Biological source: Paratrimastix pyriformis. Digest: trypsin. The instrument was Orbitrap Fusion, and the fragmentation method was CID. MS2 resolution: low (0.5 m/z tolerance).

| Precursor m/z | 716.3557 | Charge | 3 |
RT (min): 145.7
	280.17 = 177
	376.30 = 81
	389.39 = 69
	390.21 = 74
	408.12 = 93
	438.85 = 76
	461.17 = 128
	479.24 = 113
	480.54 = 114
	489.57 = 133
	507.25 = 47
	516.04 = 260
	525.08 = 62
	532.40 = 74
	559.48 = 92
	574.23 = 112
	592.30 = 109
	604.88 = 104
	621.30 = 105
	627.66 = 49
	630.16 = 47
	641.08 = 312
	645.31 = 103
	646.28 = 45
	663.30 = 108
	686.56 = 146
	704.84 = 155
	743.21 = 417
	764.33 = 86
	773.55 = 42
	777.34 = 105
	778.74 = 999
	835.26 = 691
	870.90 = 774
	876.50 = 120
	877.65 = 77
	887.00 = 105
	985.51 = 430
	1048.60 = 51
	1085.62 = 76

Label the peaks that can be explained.
| m/z | ion |
|---|---|
| 280.17 | y2 |
| 408.12 | y3 |
| 479.24 | y4 |
| 592.30 | y5 |
| 663.30 | y6 |
| 777.34 | b5 |
| 389.39 | b5²⁺ |
| 876.50 | b6 |
| 438.85 | b6²⁺ |
| 1048.60 | b8 |
| 525.08 | b8²⁺ |
| 604.88 | b9²⁺ |
| 686.56 | b10²⁺ |
| 743.21 | b11²⁺ |
| 778.74 | b12²⁺ |
| 835.26 | b13²⁺ |
| 870.90 | b14²⁺ |
| 390.21 | y3-H2O |
| 461.17 | y4-H2O |
| 574.23 | y5-H2O |
| 645.31 | y6-H2O |
| 516.04 | b8-H2O²⁺ |
| 877.65 | b6 13C |

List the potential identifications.
(tmt)-TQGNFVTAC(cam)YLALAQTC(cam)
Estimated probability: 99%

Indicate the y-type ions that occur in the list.
y2, y3, y4, y5 and y6.

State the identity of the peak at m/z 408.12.
It is y3 at m/z 408.12: the last 3 residues (QTC), charge 1+.

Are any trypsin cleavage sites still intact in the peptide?
Count: 0.